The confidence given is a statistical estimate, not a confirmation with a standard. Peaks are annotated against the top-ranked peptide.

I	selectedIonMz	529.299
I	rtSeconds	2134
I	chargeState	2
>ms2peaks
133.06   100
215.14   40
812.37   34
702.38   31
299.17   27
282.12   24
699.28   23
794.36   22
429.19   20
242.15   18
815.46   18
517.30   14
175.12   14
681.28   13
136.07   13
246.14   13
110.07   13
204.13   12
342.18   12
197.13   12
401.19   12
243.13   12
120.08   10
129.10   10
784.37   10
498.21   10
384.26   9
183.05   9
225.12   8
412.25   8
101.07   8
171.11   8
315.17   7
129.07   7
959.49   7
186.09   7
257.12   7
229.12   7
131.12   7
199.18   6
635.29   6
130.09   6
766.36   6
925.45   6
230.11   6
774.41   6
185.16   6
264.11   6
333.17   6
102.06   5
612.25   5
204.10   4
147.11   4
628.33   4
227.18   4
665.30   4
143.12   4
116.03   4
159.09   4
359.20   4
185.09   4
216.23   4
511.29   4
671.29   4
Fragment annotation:
147.11,y1
204.13,y2
333.17,y3
517.30,y5
702.38,y7
815.46,y8
243.13,b2
129.10,y1-H2O
130.09,y1-NH3
315.17,y3-H2O
628.33,y6-NH3
225.12,b2-H2O
102.06,a1
215.14,a2
257.12,int(GQA)
299.17,int(LGQ)
412.25,int(ILGQ)
101.07,Q immonium
Peptide candidates:
1. EILGQALEGK, 99%
Formula: C46H80N12O16
Calculated mass: 1056.5815 Da
Bond coverage: 6 of 9
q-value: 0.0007
Source protein: Heat-inducible transcription repressor HrcA (hrcA, P9WMK3)
Location: 180-189
Neutral mass: 1056.583 Da

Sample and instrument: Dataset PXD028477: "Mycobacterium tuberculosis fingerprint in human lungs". The study covers Homo sapiens and Mycobacterium tuberculosis H37Rv. Conditions of this sample: material: exhaled breath condensate; extract: total protein, trypsin digest. Proteolysis: trypsin. The experiment used Q Exactive HF-X as its mass spectrometer.